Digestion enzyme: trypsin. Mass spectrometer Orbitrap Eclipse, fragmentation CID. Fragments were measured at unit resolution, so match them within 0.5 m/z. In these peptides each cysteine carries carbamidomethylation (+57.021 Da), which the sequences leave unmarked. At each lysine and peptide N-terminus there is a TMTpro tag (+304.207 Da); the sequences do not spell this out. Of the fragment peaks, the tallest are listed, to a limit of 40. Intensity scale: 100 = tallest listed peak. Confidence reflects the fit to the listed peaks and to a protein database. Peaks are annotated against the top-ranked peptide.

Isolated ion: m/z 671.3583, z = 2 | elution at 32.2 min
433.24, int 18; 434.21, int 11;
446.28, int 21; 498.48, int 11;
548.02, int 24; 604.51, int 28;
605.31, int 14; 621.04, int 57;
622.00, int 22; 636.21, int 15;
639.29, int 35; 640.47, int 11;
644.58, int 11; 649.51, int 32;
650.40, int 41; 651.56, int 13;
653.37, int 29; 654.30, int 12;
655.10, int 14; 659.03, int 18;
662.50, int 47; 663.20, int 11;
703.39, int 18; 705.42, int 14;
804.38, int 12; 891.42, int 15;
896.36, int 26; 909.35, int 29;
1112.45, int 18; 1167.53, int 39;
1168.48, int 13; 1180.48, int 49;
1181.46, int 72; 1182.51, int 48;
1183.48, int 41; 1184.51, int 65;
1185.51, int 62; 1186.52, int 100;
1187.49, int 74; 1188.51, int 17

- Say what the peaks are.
  b(1) (433.24), y(5) (639.29), y(5) M+1 (640.47), precursor-H2O²⁺ (662.50), b(4) (703.39), b(5) (804.38), b(6) (891.42), y(8) (909.35), b(8) (1167.53), b(8) M+1 (1168.48)

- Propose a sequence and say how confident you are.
  - QGNVTSFER	secure

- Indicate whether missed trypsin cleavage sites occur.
  No, none.